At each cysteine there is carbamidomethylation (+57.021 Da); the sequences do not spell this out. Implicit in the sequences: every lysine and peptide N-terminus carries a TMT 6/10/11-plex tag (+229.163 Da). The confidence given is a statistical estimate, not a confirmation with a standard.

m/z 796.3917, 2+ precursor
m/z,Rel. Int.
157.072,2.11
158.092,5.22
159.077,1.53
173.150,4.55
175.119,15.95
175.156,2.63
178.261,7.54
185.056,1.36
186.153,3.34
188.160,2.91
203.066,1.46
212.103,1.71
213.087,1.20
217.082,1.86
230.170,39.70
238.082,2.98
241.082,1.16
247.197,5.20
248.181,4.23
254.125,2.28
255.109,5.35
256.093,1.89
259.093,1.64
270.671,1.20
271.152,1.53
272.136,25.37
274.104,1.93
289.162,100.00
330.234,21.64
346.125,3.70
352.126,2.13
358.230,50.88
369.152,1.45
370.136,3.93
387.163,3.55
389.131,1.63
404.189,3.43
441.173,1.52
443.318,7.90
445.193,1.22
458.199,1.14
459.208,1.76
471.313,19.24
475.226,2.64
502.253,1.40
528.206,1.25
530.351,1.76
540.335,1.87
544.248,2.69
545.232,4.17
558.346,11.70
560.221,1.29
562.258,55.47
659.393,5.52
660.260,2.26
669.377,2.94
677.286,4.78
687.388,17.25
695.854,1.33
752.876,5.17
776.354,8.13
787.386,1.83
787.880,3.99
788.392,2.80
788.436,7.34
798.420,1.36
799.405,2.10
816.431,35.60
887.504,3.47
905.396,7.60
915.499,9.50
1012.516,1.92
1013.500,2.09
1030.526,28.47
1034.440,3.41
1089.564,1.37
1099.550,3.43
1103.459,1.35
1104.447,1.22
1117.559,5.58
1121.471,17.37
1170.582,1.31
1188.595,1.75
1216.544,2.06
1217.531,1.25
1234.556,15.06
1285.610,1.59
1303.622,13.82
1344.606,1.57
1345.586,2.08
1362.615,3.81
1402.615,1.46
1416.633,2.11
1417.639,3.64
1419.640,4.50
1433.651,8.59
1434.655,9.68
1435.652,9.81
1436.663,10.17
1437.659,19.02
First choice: QISEEVDSADNR
Confidence in the match: confident, 99%
Competing matches: -
Formula: C61[13C]4H107N18[15N]O27
Calculated mass: 1590.7688 Da
Error: +0.0 ppm
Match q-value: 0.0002
Measured neutral mass: 1590.769 Da
Peak labels:
ion	m/z
y1-NH3	158.092
internal-SA	159.077
y1	175.119
internal-DS-H2O	185.056
internal-DS	203.066
internal-SE	217.082
tag ion	230.170
internal-EE-H2O	241.082
internal-DSA-H2O	256.093
internal-EE	259.093
y2-H2O	271.152
y2-NH3	272.136
internal-DSA	274.104
y2	289.162
a1	330.234
internal-SEE	346.125
b1	358.230
y3-NH3	387.163
internal-DSAD	389.131
y3	404.189
a2	443.318
internal-SEEV	445.193
y4-NH3	458.199
internal-ISEE	459.208
b2	471.313
y4	475.226
a3	530.351
b3-H2O	540.335
y5-H2O	544.248
y5-NH3	545.232
b3	558.346
y5	562.258
a4	659.393
y6-NH3	660.260
b4-H2O	669.377
y6	677.286
b4	687.388
y7	776.354
prec-H2O++	787.386
prec-NH3++	787.880
a5	788.436
b5-H2O	798.420
b5-NH3	799.405
b5	816.431
a6	887.504
y8	905.396
b6	915.499
b7-H2O	1012.516
b7-NH3	1013.500
b7	1030.526
y9	1034.440
a8	1089.564
b8-H2O	1099.550
y10-H2O	1103.459
y10-NH3	1104.447
b8	1117.559
y10	1121.471
b9-H2O	1170.582
b9	1188.595
y11-H2O	1216.544
y11-NH3	1217.531
y11	1234.556
b10-H2O	1285.610
b10	1303.622

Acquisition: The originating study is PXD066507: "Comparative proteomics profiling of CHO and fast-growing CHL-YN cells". Sample species: Cricetulus griseus. Sample details: tmt channels: CHO-K1-IgG cells, CHL-YN-IgG cells, lung tissue (triplicates); fraction: 12. Proteolysis: trypsin. Instrument: Orbitrap Fusion Lumos, HCD.